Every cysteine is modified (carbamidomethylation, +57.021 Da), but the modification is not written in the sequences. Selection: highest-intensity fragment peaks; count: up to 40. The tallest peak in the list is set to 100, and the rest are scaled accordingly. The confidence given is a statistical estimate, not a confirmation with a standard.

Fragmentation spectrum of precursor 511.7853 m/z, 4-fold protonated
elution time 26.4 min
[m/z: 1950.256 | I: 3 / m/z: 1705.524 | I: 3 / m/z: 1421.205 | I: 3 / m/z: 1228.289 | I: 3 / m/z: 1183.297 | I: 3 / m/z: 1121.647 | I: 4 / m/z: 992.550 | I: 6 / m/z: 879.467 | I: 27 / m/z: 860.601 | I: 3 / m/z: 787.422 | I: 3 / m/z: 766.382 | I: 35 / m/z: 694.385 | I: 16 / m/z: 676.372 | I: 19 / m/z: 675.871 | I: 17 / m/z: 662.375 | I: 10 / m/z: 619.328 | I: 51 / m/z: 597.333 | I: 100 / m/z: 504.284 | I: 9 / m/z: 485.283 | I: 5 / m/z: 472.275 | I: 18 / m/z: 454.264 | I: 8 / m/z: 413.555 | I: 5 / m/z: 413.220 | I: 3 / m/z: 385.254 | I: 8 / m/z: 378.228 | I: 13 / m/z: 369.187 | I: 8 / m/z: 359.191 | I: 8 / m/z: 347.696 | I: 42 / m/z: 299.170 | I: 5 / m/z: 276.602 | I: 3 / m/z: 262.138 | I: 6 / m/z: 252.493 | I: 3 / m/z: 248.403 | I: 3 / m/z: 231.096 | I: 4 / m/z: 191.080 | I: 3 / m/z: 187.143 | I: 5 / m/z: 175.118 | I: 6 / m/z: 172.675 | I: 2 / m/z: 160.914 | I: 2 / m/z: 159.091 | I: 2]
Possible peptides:
1) TEKLPAQRPTDLPPDRPI, probability 90%
PTMs: none; Formula: C90H150N26O28; Monoisotopic mass: 2043.1113 Da; Intensity explained: 66%; Protein's organism: Mycolicibacterium smegmatis; Observed mass: 2043.112 Da; Stretches of unproven order: T1-E2, P5-D11, P14-D15, R16-I18
Peak annotations: {"y3": 385.254, "y5": 597.333, "y5^2+": 299.170, "y6": 694.385, "y6^2+": 347.696, "b2": 231.096, "b3": 359.191, "b4": 472.275, "b11^2+": 619.328, "b11^3+": 413.220, "b12^2+": 675.871, "y6-H2O": 676.372, "b4-H2O": 454.264, "internal-PDR": 369.187, "b11^3+ iso1": 413.555}

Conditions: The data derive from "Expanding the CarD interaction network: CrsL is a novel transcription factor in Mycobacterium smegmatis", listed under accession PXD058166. Species: Mycolicibacterium smegmatis. Recorded for this sample: material: cells; genotype: ApeB-FLAG; treatment: anhydrotetracycline induction; dose: 10 ng/mL anhydrotetracycline; time: stationary phase (24 h); medium: Middlebrook 7H9 with 0.2% glycerol and 0.05% Tween 80; extract: anti-FLAG immunoprecipitation eluate. Digestion of the proteins employed trypsin. Instrument used: Orbitrap Fusion Lumos. Fragmentation used: HCD.